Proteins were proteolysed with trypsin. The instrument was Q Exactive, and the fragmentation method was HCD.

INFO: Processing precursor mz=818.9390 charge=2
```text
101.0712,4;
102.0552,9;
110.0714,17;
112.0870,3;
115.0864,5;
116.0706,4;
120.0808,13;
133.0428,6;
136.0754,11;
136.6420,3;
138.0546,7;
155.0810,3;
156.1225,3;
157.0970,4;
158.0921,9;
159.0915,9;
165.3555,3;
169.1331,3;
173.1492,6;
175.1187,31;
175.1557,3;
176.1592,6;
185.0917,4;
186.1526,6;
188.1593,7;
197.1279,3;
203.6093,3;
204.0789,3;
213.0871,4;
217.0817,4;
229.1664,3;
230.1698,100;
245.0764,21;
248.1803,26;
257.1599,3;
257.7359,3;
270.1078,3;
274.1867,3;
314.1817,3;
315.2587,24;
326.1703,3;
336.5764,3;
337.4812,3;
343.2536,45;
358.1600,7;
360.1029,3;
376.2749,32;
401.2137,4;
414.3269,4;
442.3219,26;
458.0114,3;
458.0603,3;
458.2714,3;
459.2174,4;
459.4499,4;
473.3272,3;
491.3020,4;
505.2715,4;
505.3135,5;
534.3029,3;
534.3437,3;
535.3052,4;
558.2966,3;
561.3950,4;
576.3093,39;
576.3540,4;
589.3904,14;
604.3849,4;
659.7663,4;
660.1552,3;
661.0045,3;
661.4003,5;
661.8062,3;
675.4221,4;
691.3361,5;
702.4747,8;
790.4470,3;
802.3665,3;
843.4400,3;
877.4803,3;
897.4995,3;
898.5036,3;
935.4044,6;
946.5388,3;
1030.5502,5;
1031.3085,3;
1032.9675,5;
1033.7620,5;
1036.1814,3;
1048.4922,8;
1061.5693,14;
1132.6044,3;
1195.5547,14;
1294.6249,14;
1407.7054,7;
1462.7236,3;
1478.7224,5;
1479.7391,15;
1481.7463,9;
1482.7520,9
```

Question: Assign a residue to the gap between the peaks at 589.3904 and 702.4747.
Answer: The gap is 113.0843, which matches leucine or isoleucine (L/I), residue mass 113.0841.

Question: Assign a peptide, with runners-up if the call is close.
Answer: [TMT6plex]-LVFLDEDASSGVR
Probability correct: 99%

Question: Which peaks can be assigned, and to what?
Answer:
immonium E	102.06
immonium R-NH3	112.09
immonium F	120.08
y1-NH3	158.09
y1	175.12
whole tag	230.17
y2-NH3	257.16
y2	274.19
y3-NH3	314.18
a1	315.26
b1	343.25
internal LDE	358.16
internal DED	360.10
y4-NH3	401.21
a2	414.33
b2	442.32
y5	505.27
y6-H2O	558.30
a3	561.40
y6	576.31
b3	589.39
y7	691.34
b4	702.47
y8-H2O	802.37
y9	935.40
b6	946.54
y10	1048.49
b7	1061.57
b8	1132.60
y11	1195.55
y12	1294.62

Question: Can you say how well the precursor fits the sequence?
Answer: Expected m/z 818.9408; deviation -2.2 ppm.

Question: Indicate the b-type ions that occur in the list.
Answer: b1, b2, b3, b4, b6, b7 and b8.